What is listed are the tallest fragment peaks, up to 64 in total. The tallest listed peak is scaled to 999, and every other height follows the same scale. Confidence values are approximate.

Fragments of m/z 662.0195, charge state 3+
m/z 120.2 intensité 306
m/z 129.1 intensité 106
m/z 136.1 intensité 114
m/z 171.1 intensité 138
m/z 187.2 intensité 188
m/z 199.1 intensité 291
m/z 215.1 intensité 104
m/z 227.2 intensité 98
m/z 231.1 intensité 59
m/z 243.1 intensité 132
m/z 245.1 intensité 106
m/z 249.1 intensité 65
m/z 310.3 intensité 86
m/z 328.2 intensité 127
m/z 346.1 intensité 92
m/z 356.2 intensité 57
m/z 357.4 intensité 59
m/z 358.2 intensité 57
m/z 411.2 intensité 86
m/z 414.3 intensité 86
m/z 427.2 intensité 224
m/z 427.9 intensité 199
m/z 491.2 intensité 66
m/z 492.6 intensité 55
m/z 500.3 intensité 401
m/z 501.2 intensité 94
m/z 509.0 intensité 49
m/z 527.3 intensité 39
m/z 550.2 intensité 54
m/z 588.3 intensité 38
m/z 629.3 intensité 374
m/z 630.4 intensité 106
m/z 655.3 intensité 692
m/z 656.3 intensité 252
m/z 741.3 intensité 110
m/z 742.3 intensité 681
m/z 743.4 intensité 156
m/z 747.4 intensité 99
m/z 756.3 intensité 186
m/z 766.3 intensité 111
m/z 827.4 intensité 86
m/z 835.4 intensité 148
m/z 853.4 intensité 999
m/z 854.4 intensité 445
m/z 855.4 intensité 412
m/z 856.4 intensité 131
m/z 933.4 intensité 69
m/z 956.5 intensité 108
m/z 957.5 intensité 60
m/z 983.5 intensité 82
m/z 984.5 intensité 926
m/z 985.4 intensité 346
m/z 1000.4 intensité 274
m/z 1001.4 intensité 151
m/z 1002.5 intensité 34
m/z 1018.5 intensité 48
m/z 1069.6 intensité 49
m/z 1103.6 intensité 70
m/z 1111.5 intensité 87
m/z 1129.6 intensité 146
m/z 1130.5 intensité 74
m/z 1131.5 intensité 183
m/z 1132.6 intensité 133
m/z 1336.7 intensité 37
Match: [+43.0058]-TKLNELLEFPTPFTYK
Probability: 0.65
Alternative assignments: none of these (prob. 0.35)
Neutral mass: 1983.037 Da
Peaks accounted for: Imm-F (120.2), Imm-Y (136.1), a2 (245.1), y5²⁺ (328.2), y3 (411.2), y7²⁺ (427.2), b8²⁺ (492.6), b4 (500.3), b4 M+1 (501.2), b5 (629.3), b5 M+1 (630.4), y5 (655.3), y5 M+1 (656.3), b6 (742.3), b6 M+1 (743.4), y6 (756.3), a7 (827.4), y7-H2O (835.4), y7 (853.4), y7 M+1 (854.4), b8 (984.5), b8 M+1 (985.4), y8 (1000.4), y8 M+1 (1001.4), a9 (1103.6), y9-H2O (1111.5), y9 (1129.6), y9 M+1 (1130.5), b9 (1131.5), b9 M+1 (1132.6)

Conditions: The sample was digested using trypsin. The measurements used Orbitrap Fusion as the mass spectrometer and HCD for fragmentation. The fragment scans are low resolution (about ±0.5 m/z).